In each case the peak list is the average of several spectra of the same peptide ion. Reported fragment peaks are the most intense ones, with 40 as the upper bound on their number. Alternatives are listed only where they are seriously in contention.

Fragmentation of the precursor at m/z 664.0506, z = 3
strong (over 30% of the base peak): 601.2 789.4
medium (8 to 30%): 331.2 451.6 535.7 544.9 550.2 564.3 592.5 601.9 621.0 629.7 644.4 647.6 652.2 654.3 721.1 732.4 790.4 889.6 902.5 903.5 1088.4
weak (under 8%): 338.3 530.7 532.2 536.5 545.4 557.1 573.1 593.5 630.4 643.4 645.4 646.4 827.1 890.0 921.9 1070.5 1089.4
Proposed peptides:
1) VLSSYPINTLLGAPLIYR	99%
Modified residues: none
Elemental formula: C94H152N22O25
Share of listed intensity explained: 72%
Species: Rattus norvegicus
Order not shown by the fragments: V1-L2, S3-Y5, P6-L10, Y17-R18
Interpreted peaks:
| m/z | ion |
|---|---|
| 564.3 | y4 |
| 331.2 | y5(2+) |
| 732.4 | y6 |
| 789.4 | y7 |
| 902.5 | y8 |
| 721.1 | y13(2+) |
| 889.6 | y16(2+) |
| 550.2 | b5 |
| 544.9 | b10(2+) |
| 601.2 | b11(2+) |
| 629.7 | b12(2+) |
| 827.1 | b16(2+) |
| 643.4 | y5-18 |
| 644.4 | y5-17 |
| 532.2 | b5-18 |
| 1070.5 | b10-18 |
| 535.7 | b10-18(2+) |
| 592.5 | b11-18(2+) |
| 621.0 | b12-18(2+) |
| 790.4 | y7 iso1 |
| 903.5 | y8 iso1 |

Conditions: Derived from Rattus norvegicus. Precursor fragmentation: CID. Fragment m/z values are accurate only to about 0.5.